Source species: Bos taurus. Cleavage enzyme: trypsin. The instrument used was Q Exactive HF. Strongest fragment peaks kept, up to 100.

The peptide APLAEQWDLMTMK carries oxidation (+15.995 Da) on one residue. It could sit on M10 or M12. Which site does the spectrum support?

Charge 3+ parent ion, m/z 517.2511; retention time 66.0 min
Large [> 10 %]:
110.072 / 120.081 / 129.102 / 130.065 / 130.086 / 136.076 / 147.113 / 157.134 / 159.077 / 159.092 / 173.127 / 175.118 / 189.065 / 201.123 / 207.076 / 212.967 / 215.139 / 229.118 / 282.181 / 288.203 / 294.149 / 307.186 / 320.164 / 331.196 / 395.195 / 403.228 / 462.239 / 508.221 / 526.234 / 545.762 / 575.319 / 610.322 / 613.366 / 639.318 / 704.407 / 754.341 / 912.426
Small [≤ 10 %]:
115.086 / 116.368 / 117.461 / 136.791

With the modification at M12, the peptide reads APLAEQWDLMTM[Oxidation]K. Evidence: y2 at 294.149 and y3 at 395.195. Fits M12. Does not fit M10.

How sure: 0.99
Identified fragments:
m/z 129.102: y1-H2O
m/z 130.086: y1-NH3
m/z 147.113: y1
m/z 159.092: immonium W
m/z 282.181: b3
m/z 294.149: y2
m/z 320.164: y5 2+
m/z 331.196: y3-CH4SO
m/z 395.195: y3
m/z 462.239: y4-CH4SO
m/z 508.221: y4-H2O
m/z 526.234: y4
m/z 575.319: y5-CH4SO
m/z 610.322: b6
m/z 639.318: y5
m/z 754.341: y6